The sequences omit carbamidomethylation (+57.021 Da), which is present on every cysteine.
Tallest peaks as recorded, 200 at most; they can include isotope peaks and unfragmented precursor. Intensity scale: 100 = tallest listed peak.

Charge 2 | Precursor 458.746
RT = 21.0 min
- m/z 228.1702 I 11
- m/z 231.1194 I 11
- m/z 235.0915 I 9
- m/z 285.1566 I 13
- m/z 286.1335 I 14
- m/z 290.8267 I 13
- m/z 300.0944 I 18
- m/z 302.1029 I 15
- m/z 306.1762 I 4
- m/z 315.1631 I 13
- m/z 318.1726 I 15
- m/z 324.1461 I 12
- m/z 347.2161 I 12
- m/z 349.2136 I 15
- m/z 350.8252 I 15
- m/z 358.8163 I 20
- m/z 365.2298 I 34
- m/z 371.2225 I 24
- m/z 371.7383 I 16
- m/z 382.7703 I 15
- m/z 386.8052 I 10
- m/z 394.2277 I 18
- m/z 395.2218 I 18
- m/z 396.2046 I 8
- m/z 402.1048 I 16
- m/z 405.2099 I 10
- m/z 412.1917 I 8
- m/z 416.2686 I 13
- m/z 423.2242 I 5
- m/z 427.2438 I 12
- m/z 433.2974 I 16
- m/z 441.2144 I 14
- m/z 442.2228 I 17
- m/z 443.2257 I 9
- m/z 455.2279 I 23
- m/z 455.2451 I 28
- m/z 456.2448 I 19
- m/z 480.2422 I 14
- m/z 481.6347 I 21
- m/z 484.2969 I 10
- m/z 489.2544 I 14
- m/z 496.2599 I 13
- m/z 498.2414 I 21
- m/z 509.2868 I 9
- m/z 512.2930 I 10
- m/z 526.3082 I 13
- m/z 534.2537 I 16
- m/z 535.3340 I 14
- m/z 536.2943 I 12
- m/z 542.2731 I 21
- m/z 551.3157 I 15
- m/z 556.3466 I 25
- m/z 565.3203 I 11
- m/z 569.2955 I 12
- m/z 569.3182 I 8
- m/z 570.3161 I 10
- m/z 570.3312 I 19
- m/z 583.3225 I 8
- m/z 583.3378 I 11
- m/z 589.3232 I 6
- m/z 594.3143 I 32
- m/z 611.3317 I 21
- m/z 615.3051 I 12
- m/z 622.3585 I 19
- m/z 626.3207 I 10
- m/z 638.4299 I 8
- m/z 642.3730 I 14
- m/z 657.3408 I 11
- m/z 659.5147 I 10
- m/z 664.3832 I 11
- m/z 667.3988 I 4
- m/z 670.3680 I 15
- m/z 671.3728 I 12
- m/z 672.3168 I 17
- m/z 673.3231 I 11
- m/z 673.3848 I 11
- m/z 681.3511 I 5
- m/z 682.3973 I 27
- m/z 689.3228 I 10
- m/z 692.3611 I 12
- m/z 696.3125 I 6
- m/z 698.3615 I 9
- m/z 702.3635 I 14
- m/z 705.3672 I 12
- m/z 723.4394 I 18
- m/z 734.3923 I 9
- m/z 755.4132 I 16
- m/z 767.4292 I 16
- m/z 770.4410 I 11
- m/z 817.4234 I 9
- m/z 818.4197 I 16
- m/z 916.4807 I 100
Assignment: VKHFGLSE
Conf.: 80%
Peak assignments:
| m/z | ion |
|---|---|
| 228.1702 | b2 |
| 235.0915 | y2 |
| 347.2161 | b3-18 |
| 365.2298 | b3 |
| 512.2930 | b4 |
| 534.2537 | y5-18 |
| 551.3157 | b5-18 |
| 569.3182 | b5 |
| 664.3832 | b6-18 |
| 682.3973 | b6 |
| 689.3228 | y6 |
| 817.4234 | y7 |
| 916.4807 | precursor |

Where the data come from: Sample organism: Caulobacter vibrioides NA1000. Sample conditions: strain: NA1000; medium: PYE. Protein digestion was performed with trypsin. Spectra from timsTOF Pro.